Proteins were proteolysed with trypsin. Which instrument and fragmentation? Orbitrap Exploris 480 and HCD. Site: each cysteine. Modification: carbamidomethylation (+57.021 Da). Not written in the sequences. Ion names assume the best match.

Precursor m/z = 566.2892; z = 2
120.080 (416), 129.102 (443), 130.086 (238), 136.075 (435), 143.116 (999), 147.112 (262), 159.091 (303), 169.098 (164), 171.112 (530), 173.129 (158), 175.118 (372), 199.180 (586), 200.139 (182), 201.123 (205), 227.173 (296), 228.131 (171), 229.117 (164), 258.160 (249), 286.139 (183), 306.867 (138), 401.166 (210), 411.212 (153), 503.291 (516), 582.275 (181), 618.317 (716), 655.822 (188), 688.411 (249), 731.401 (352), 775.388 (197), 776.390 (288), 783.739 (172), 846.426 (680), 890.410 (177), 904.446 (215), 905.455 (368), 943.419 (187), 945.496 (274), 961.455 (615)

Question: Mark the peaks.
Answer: 175.118: y1, 503.291: y5, 618.317: y6, 731.401: y7, 846.426: y8, 961.455: y9, 171.112: b2, 286.139: b3, 401.166: b4, 143.116: a2, 173.129: int SI-28, 201.123: int SI, 229.117: int LD

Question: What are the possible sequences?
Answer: GLDDLDGSIAR [90%]

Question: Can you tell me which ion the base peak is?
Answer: m/z 143.116: a2, the first 2 residues (GL), charge 1+, minus CO.

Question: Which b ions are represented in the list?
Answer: b2, b3 and b4.

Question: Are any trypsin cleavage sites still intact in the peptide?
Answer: Count: 0.

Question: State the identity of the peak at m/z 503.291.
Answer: m/z 503.291 = y5; the last 5 residues (GSIAR), charge 1+.